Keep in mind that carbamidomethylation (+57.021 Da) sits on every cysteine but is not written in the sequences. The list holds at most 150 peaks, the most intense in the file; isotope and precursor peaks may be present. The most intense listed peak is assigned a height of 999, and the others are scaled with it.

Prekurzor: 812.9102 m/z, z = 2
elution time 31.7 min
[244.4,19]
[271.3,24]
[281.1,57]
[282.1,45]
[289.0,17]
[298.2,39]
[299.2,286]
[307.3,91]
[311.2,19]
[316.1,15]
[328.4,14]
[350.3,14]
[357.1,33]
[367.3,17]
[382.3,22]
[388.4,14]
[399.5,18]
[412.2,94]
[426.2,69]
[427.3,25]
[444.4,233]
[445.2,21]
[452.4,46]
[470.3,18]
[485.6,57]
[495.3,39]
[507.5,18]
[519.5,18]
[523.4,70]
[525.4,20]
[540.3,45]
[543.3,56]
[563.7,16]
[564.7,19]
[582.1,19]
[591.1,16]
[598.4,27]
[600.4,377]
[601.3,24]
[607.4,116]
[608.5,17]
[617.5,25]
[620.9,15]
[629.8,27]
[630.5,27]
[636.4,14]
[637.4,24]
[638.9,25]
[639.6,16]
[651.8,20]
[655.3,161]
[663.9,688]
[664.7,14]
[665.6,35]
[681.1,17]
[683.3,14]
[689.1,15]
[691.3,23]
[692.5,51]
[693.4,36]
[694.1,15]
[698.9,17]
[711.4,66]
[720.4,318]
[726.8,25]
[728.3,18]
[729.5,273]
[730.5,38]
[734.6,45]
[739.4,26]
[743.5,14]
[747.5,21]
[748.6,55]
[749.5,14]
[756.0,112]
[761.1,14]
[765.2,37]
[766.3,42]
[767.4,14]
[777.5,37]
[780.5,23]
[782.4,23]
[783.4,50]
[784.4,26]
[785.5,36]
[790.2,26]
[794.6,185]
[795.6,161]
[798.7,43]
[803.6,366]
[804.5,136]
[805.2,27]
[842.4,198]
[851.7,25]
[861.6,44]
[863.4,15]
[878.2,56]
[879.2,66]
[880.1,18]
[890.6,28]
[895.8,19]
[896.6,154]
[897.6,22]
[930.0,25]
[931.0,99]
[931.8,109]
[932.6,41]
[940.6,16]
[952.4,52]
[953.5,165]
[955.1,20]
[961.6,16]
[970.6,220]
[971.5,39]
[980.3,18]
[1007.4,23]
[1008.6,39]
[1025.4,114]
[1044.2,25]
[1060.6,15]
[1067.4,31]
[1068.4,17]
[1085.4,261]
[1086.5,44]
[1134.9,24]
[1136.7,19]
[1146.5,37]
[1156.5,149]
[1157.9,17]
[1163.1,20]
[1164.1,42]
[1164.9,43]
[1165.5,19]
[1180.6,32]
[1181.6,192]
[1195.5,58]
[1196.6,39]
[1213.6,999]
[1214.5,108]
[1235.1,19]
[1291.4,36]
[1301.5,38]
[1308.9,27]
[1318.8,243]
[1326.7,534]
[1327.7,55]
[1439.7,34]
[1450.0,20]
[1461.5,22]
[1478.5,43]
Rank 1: NAIIGADQIEGVHCK
Conf.: 0.99
Modifications: only the fixed ones
Share of listed intensity explained: 69%
Backbone bonds with an ion: 13 of 14
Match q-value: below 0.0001
Measured neutral mass: 1623.806 Da
Labelled peaks: [(307.3, "y2"), (444.4, "y3"), (543.3, "y4"), (600.4, "y5"), (729.5, "y6"), (842.4, "y7"), (970.6, "y8"), (1085.4, "y9"), (1156.5, "y10"), (1213.6, "y11"), (607.4, "y11²⁺"), (1326.7, "y12"), (663.9, "y12²⁺"), (1439.7, "y13"), (720.4, "y13²⁺"), (756.0, "y14²⁺"), (299.2, "b3"), (412.2, "b4"), (540.3, "b6"), (655.3, "b7"), (783.4, "b8"), (896.6, "b9"), (1025.4, "b10"), (1181.6, "b12"), (1318.8, "b13"), (952.4, "y8-H2O"), (953.5, "y8-NH3"), (1195.5, "y11-H2O"), (281.1, "b3-H2O"), (452.4, "b5-NH3"), (523.4, "b6-NH3"), (637.4, "b7-H2O"), (766.3, "b8-NH3"), (1008.6, "b10-NH3"), (271.3, "a3"), (803.6, "p-H2O²⁺"), (445.2, "y3 isotope"), (601.3, "y5 isotope"), (730.5, "y6 isotope"), (767.4, "b8-NH3 isotope"), (784.4, "b8 isotope"), (897.6, "b9 isotope"), (971.5, "y8 isotope"), (1086.5, "y9 isotope"), (1214.5, "y11 isotope"), (1327.7, "y12 isotope")]

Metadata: The sample was obtained from Verticillium longisporum. Supernatant proteins precipitated with TCA/acetone, separated by 12% SDS-PAGE, lanes cut into ten slices, in-gel trypsin digestion; C18 PepMap nano-LC with LTQ Velos Pro MS/MS; Proteome Discoverer Sequest/Mascot search, spectral counting. Conditions of this sample: strain: Vl43; material: culture supernatant (exoproteome); medium: simulated xylem medium; time: 4 days in test medium after 4 days pre-culture. Digestion of the proteins employed trypsin. How were the spectra acquired? On LTQ Orbitrap Velos, using CID. Low-resolution MS/MS; allow 0.5 m/z on fragment masses.